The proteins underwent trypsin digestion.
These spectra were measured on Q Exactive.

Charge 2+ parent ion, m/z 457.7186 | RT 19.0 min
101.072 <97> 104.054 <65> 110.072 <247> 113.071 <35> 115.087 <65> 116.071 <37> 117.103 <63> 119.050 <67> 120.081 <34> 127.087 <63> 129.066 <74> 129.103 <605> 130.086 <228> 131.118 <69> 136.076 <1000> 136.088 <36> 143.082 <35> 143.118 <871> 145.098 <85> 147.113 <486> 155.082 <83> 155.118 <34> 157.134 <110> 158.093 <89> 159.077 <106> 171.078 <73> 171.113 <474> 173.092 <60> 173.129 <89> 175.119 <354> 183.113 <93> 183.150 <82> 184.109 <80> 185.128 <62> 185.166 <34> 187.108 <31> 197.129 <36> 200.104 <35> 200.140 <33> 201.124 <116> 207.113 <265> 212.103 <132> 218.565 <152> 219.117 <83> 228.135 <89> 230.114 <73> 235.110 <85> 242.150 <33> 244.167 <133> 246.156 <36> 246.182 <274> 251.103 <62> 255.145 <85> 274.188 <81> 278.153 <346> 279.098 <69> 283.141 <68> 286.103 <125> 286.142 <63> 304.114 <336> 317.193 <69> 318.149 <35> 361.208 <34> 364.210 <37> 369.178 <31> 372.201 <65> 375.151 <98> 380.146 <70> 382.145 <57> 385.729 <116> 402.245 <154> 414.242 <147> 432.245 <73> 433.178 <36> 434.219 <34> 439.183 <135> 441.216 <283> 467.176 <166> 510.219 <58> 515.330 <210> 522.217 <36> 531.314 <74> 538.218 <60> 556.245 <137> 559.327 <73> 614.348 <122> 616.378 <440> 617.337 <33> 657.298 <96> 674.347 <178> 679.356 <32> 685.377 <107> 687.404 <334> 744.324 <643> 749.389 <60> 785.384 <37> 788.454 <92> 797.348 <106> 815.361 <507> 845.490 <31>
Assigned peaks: 147.113 y1, 278.153 y2, 441.216 y3, 556.245 y4, 657.298 y5, 744.324 y6, 815.361 y7, 171.113 b2, 129.103 y1-H2O, 130.086 y1-NH3, 797.348 y7-H2O, 143.118 a2, 286.103 STD-H2O internal, 304.114 STD internal, 375.151 ASTD internal, 380.146 TDY internal, 467.176 STDY internal, 104.054 imm(M), 136.076 imm(Y)
Peptide matches: {"VASTDYMK": "very high"}
Modified residues: none
Monoisotopic mass: 913.4215 Da